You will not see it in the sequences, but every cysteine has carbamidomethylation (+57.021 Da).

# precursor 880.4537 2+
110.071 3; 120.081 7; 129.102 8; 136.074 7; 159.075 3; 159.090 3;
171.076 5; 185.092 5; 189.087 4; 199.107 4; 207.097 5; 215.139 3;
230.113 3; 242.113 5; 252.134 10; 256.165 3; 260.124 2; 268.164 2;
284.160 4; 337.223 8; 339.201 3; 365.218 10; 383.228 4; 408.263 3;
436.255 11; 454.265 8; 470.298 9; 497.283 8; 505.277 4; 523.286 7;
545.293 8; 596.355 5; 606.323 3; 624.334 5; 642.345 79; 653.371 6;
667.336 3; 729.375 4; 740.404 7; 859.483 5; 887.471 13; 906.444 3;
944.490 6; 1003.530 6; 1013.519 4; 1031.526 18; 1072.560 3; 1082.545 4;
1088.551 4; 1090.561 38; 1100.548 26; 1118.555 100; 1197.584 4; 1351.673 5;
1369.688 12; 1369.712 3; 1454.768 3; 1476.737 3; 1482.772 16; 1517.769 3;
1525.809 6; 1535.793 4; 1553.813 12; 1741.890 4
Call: [Acetyl]-AAVGRVGSFGSSPPGLAST
Certainty: almost certain, 99%
Other possibilities: n/a
Error: +1.6 ppm; Bond coverage: 14 of 18; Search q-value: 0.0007; Protein: Cytoplasmic dynein 1 light intermediate chain 1 (Dync1li1, Q8R1Q8); Protein's organism: Mus musculus; Observed mass: 1758.893 Da
Fragment annotation:
110.071 3 <unknown>; 120.081 7 <Imm-F>; 129.102 8 <unknown>; 136.074 7 <unknown>; 159.075 3 <int AS>; 159.090 3 <unknown>;
171.076 5 <unknown>; 185.092 5 <b2>; 189.087 4 <y2-H2O>; 199.107 4 <unknown>; 207.097 5 <y2>; 215.139 3 <unknown>;
230.113 3 <unknown>; 242.113 5 <unknown>; 252.134 10 <int PPG>; 256.165 3 <a3>; 260.124 2 <y3-H2O>; 268.164 2 <int PGL>;
284.160 4 <b3>; 337.223 8 <unknown>; 339.201 3 <int PGLA>; 365.218 10 <int PPGL>; 383.228 4 <unknown>; 408.263 3 <unknown>;
436.255 11 <int PPGLA>; 454.265 8 <unknown>; 470.298 9 <unknown>; 497.283 8 <b5>; 505.277 4 <unknown>; 523.286 7 <int PPGLAS>;
545.293 8 <y6>; 596.355 5 <b6>; 606.323 3 <unknown>; 624.334 5 <y7-H2O>; 642.345 79 <y7>; 653.371 6 <b7>;
667.336 3 <unknown>; 729.375 4 <y8>; 740.404 7 <b8>; 859.483 5 <a9>; 887.471 13 <b9>; 906.444 3 <unknown>;
944.490 6 <b10>; 1003.530 6 <a11>; 1013.519 4 <b11-H2O>; 1031.526 18 <b11>; 1072.560 3 <unknown>; 1082.545 4 <unknown>;
1088.551 4 <unknown>; 1090.561 38 <a12>; 1100.548 26 <b12-H2O>; 1118.555 100 <b12>; 1197.584 4 <unknown>; 1351.673 5 <b15-H2O>;
1369.688 12 <b15>; 1369.712 3 <unknown>; 1454.768 3 <a16>; 1476.737 3 <y16>; 1482.772 16 <b16>; 1517.769 3 <unknown>;
1525.809 6 <a17>; 1535.793 4 <b17-H2O>; 1553.813 12 <b17>; 1741.890 4 <unknown>

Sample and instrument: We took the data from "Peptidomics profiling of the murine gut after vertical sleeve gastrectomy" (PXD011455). organism=Mus musculus. Conditions of this sample: extract: 80% acetonitrile supernatant, HLB solid phase extraction, reduced and alkylated peptides. The peptides went into the measurement without being digested by a protease. Mass spectrometer: Q Exactive.